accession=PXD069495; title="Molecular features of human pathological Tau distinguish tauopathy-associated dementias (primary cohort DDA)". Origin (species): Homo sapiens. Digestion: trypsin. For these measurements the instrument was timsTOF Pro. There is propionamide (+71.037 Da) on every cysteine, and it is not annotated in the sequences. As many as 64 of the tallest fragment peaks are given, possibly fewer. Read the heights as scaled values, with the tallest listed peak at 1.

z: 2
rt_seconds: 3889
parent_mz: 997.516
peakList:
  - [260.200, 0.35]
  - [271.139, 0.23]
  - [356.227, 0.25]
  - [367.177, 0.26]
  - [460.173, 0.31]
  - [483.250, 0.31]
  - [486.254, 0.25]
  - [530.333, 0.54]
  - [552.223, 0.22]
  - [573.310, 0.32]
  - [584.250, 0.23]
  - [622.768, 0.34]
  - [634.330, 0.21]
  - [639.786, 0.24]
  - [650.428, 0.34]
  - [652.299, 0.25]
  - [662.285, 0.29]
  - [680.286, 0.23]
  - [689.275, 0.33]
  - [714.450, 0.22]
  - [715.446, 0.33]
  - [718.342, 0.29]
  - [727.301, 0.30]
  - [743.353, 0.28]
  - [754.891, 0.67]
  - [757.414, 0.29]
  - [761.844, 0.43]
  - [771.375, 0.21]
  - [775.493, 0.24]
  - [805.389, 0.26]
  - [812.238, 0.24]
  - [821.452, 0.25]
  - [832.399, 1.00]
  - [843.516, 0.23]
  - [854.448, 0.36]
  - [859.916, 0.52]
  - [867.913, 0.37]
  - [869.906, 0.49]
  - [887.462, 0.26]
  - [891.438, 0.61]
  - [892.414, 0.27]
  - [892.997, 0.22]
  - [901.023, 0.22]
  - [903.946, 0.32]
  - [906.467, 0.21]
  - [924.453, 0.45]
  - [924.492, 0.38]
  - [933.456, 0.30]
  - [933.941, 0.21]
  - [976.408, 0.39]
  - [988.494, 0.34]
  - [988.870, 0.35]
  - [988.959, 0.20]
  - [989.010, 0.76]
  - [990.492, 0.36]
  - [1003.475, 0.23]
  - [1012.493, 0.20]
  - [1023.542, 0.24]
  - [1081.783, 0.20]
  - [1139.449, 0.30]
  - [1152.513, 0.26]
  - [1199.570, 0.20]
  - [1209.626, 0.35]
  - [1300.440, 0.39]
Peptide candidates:
- VITGDADIDHDQALAQAIK	confident
PTMs: none | Molecular formula: C85H140N24O31 | Monoisotopic mass: 1993.0116 Da | Intensity explained: 31% | Bonds covered: 9 of 18 | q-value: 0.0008 | Protein's organism: Homo sapiens | Measured neutral mass: 1993.017 Da
Peak annotations: {"y2": 260.200, "AQA internal": 271.139, "b5": 486.254, "y5": 530.333, "y7": 714.450, "y14++": 754.891, "b16++": 832.399, "b17++": 867.913, "y17++": 891.438, "b18++": 924.453, "parent-H2O++": 988.494, "parent-NH3++": 989.010, "b11": 1152.513, "y11": 1209.626}